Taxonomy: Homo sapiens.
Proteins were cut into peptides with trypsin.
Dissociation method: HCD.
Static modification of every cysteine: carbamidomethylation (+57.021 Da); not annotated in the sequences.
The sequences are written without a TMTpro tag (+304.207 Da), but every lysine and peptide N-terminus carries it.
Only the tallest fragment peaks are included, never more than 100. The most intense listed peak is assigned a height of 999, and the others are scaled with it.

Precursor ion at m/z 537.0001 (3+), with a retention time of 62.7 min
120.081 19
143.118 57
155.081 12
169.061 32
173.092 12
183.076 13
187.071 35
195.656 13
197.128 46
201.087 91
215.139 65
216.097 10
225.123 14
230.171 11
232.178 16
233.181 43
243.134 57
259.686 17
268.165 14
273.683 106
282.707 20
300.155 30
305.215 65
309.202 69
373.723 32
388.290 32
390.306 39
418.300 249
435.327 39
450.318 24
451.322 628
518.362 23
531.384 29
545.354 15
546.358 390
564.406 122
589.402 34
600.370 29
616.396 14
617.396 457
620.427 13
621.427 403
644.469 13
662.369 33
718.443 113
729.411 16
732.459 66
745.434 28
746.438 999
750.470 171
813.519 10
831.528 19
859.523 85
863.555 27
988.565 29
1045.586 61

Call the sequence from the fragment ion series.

Since the precursor at m/z 537.0001 has charge 3+, its neutral mass is 1607.978 Da.

y series, read from the C-terminus, starting from water plus a proton (19.018):
y1 451.322: +432.304 = K(+304.21)
y2 564.406: +113.084 = L/I
y3 621.427: +57.021 = G
y4 750.470: +129.043 = E
y5 863.555: +113.085 = L/I
From the last y ion to the intact peptide (MH+): 745.43 = an unread stretch

b series, N-terminal end first, starting from the mass of a proton (1.007):
b1 418.300: +417.293 = L/I with the terminal +304.21
b2 546.358: +128.058 = Q
b3 617.396: +71.038 = A
b4 746.438: +129.042 = E
b5 859.523: +113.085 = L/I
b6 988.565: +129.042 = E
b7 1045.586: +57.021 = G
Step from the last b ion to MH+ less water: 545.39 = a gap that fits K(+304.21) + L/I (order open)

LQAEIEGLK matches; calculated mass 1607.974 Da. These steps cannot tell L from I.

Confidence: almost certain, 99%
Fragment annotation: 746.438 b_4+, 451.322 y_1+, 617.396 b_3+, 621.427 y_3+, 546.358 b_2+, 418.300 b_1+, 750.470 y_4+, 564.406 y_2+, 718.443 a_4+, 201.087 int. AE, 859.523 b_5+, 732.459 y_4-H2O+, 215.139 int. EI-CO, 305.215 intact tag, 1045.586 b_7+, 243.134 int. EI, 390.306 a_1+, 187.071 int. EG, 589.402 a_3+, 169.061 int. EG-H2O, 300.155 int. IEG, 988.565 b_6+, 600.370 b_3-NH3+, 863.555 y_5+, 518.362 a_2+, 282.707 y_2++, 831.528 a_5+, 729.411 b_4-NH3+, 225.123 int. EI-H2O, 183.076 int. AE-H2O, 173.092 int. AE-CO